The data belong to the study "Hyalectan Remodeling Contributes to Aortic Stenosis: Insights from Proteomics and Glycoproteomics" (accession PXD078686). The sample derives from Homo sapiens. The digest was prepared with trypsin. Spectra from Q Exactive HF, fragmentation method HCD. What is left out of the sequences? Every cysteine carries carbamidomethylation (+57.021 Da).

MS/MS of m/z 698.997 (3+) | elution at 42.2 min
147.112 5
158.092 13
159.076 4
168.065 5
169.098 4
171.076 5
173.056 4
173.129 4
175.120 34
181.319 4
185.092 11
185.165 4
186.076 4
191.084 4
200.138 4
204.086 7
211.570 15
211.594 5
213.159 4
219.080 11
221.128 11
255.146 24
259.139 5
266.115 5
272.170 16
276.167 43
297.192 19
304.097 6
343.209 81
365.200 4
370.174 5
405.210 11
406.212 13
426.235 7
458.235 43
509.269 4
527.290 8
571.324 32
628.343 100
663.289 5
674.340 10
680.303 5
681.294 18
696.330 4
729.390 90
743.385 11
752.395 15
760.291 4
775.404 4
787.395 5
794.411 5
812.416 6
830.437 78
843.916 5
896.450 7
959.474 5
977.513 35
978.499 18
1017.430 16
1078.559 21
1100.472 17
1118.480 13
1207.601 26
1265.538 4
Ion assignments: 158.092: y1-NH3, 159.076: int(TG), 169.098: int(PA), 173.056: b2, 175.120: y1, 191.084: int(MS-CO), 200.138: int(AK), 219.080: int(MS), 255.146: y2-NH3, 272.170: y2, 297.192: int(PAK), 304.097: b3, 343.209: y3, 365.200: y7 2+, 370.174: int(SNPA), 426.235: int(PAKE), 458.235: y4, 571.324: y5, 628.343: y6, 729.390: y7, 743.385: y14-H2O 2+, 752.395: y14 2+, 760.291: b8, 812.416: y8-H2O, 830.437: y8, 843.916: y16-H2O 2+, 896.450: y17 2+, 977.513: y9, 1017.430: b10, 1078.559: y10, 1100.472: b11-H2O, 1118.480: b11, 1207.601: y11, 1265.538: b12
Call: GDMSSNPAKETFTTGLDAPR (99%)
Modifications: none | Matched intensity: 75% | Bond coverage: 15 of 19 | Protein: Tenascin (TNC, P24821) | Position in protein: 878-897 | Order not fixed by the main ion series: G1-D2, S4-N6, P7-A8